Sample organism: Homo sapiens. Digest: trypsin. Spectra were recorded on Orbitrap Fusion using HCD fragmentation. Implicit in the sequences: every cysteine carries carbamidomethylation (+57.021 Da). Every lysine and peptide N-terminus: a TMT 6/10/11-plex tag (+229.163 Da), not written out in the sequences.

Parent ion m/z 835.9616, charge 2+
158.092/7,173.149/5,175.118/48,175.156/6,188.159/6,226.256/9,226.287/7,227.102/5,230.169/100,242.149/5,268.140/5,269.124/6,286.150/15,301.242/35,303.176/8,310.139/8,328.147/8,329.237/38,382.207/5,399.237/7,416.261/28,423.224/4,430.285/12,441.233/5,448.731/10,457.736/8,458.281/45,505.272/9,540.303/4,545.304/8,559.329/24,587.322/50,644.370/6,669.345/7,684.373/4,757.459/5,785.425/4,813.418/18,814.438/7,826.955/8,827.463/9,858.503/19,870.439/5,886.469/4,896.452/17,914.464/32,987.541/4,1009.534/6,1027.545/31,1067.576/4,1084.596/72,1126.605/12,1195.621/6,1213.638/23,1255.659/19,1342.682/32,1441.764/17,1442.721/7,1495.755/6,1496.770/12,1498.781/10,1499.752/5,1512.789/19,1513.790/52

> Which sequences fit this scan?
VEEPETLVELQR 0.99

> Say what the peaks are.
mz,ion
175.118,y1
303.176,y2
416.261,y3
545.304,y4
644.370,y5
757.459,y6
858.503,y7
987.541,y8
1084.596,y9
1213.638,y10
1342.682,y11
329.237,b1
458.281,b2
587.322,b3
684.373,b4
813.418,b5
914.464,b6
1027.545,b7
1255.659,b9
158.092,y1-NH3
286.150,y2-NH3
399.237,y3-NH3
1067.576,y9-NH3
1195.621,y10-H2O
896.452,b6-H2O
1009.534,b7-H2O
301.242,a1
430.285,a2
559.329,a3
785.425,a5
886.469,a6
826.955,prec-H2O^2+
227.102,int(EP)
242.149,int(LQ)
310.139,int(PET-H2O)
328.147,int(PET)
441.233,int(PETL)
540.303,int(PETLV)
669.345,int(PETLVE)
230.169,cleaved tag
827.463,prec-H2O^2+ 13C

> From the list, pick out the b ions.
b1, b2, b3, b4, b5, b6, b7 and b9.

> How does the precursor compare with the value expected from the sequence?
The calculated m/z equals 835.9618; accordingly, the error equals -0.2 ppm.

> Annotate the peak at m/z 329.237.
m/z 329.237, ion b1, the first residue (V), charge 1+.

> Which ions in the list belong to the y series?
y1, y2, y3, y4, y5, y6, y7, y8, y9, y10 and y11.